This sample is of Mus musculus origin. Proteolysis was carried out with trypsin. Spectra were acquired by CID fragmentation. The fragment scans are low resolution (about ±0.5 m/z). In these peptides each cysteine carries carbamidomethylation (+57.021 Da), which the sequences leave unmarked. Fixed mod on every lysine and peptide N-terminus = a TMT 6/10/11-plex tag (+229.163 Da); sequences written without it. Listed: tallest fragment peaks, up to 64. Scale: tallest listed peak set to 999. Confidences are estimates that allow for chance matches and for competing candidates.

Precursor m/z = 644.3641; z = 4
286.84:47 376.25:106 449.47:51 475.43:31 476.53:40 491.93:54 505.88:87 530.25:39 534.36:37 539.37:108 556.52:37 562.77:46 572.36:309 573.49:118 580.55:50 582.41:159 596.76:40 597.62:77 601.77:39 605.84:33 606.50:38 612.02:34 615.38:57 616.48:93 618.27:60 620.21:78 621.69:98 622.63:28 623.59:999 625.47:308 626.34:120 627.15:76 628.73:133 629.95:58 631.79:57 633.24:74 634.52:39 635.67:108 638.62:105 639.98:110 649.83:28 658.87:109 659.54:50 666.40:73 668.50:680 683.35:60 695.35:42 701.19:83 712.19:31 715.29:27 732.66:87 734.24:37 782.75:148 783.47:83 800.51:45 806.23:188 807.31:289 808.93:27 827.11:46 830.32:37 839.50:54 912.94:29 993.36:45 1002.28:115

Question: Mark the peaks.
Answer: {"376.25": "y1", "475.43": "y2", "572.36": "y3", "658.87": "y7 2+", "732.66": "y8 2+", "782.75": "y9 2+", "839.50": "y10 2+", "505.88": "b6 2+", "556.52": "b7 2+", "539.37": "b9 3+", "582.41": "b10 3+", "625.47": "b11 3+", "1002.28": "b12 2+", "668.50": "b12 3+", "683.35": "y4-H2O", "639.98": "prec-H2O 4+", "573.49": "y3 isotope"}

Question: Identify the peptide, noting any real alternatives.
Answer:
  RGFCFITFKEEEPVK [firm, 99%]